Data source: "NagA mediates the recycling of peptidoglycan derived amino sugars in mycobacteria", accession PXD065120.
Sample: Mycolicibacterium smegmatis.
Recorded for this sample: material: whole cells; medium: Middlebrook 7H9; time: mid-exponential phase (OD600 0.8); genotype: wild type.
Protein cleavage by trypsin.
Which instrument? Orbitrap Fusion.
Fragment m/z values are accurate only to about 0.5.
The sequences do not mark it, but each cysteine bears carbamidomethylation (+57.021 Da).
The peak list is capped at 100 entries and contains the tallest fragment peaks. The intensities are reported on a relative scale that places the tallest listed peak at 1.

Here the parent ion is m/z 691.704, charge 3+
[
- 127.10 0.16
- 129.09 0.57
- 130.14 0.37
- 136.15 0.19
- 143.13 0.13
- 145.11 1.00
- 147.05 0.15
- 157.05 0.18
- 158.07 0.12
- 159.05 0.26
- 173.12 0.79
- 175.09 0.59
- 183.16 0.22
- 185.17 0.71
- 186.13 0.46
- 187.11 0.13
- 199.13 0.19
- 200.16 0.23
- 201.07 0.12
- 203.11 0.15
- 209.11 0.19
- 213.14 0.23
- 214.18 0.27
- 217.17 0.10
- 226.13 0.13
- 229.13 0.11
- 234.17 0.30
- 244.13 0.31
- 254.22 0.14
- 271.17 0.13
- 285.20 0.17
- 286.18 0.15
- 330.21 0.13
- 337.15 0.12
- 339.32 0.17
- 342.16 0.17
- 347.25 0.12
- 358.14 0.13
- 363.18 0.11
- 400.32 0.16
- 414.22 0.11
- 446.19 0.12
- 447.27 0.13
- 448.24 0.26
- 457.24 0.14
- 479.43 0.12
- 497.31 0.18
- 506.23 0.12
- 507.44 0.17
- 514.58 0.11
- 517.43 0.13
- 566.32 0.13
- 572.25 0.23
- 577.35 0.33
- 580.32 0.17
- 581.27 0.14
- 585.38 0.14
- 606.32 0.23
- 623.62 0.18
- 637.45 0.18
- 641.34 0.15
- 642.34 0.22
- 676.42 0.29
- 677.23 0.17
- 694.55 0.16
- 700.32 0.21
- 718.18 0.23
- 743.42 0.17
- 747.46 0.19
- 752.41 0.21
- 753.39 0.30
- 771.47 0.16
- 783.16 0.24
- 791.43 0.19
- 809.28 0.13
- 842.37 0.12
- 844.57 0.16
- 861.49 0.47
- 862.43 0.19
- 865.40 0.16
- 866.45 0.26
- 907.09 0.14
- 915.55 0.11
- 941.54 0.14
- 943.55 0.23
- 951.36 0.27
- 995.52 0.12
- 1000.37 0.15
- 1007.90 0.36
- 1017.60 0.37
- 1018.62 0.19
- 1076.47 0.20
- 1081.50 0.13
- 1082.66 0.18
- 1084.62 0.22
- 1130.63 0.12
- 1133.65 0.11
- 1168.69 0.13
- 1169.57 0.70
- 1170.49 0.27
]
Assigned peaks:
- y1-H2O+, 129.09
- a2+, 145.11
- y1+, 147.05
- imm. W, 159.05
- b2+, 173.12
- y2-NH3+, 217.17
- b3-H2O+, 226.13
- y2+, 234.17
- b3+, 244.13
- y3-NH3+ or a4+, 330.21
- y3+, 347.25
- b4+, 358.14
- y4+, 448.24
- b5+, 457.24
- b6+, 572.25
- y5+, 577.35
- y6+, 676.42
- b7+, 700.32
- y7+, 747.46
- y8+, 861.49
- y8+ isotope, 862.43
- y17++, 915.55
- b9+ or y9-NH3+, 943.55
- y10+, 1017.60
- y10+ isotope, 1018.62
- y11+, 1130.63
Sequences that fit: {"TAANVDKGWIGVNAVETISK": "almost certain"}
PTMs: none
Formula: C91H149N25O30
Calculated monoisotopic mass: 2072.0902 Da
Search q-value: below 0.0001
From protein: Polyphosphate glucokinase (MSMEG_2760, A0QW03)